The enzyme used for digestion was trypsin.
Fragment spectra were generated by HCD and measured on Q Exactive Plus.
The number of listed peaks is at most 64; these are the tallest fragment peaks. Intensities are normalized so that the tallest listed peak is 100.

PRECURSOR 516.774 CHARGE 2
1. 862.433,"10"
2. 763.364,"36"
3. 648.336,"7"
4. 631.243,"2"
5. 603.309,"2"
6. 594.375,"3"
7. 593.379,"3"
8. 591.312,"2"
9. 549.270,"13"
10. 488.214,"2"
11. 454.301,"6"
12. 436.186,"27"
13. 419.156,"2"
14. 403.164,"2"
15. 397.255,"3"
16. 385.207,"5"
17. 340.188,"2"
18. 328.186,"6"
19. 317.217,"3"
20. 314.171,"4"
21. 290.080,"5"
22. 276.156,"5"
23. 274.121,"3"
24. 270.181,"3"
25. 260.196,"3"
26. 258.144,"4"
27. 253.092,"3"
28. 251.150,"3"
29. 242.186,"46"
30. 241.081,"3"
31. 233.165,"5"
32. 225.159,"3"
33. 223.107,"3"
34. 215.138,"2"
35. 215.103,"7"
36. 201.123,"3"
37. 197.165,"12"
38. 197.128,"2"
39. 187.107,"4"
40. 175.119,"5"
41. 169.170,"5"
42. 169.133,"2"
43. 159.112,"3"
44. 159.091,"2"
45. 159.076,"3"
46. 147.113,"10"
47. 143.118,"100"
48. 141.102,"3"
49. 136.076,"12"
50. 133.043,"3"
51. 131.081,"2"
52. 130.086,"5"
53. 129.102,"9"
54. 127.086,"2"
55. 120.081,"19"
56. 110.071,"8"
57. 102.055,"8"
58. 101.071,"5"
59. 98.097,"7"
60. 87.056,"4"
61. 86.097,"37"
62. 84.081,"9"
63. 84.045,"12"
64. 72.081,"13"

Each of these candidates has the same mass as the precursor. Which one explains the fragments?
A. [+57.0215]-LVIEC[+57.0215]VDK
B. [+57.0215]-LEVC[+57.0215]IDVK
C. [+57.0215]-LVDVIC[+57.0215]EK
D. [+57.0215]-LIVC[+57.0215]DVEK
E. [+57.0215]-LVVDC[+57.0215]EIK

[+57.0215]-LVDVIC[+57.0215]EK, choice C.

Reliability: probable, 90%
Explained peaks:
Imm-V: 72.081
Imm-E-H2O: 84.045
Imm-K-NH3: 84.081
Imm-L/I: 86.097
Imm-E: 102.055
y1-H2O: 129.102
y1-NH3: 130.086
Imm-C(cam): 133.043
a1: 143.118
y1: 147.113
int. VD-CO: 187.107
int. VD: 215.103
a2: 242.186
y2-H2O: 258.144
b2: 270.181
int. IC[+57.0215]: 274.121
y2: 276.156
int. C[+57.0215]E: 290.080
int. VDV: 314.171
int. DVI: 328.186
b3: 385.207
int. IC[+57.0215]E: 403.164
y3-NH3: 419.156
y3: 436.186
int. DVIC[+57.0215]: 488.214
y4: 549.270
y5: 648.336
y6: 763.364
y7: 862.433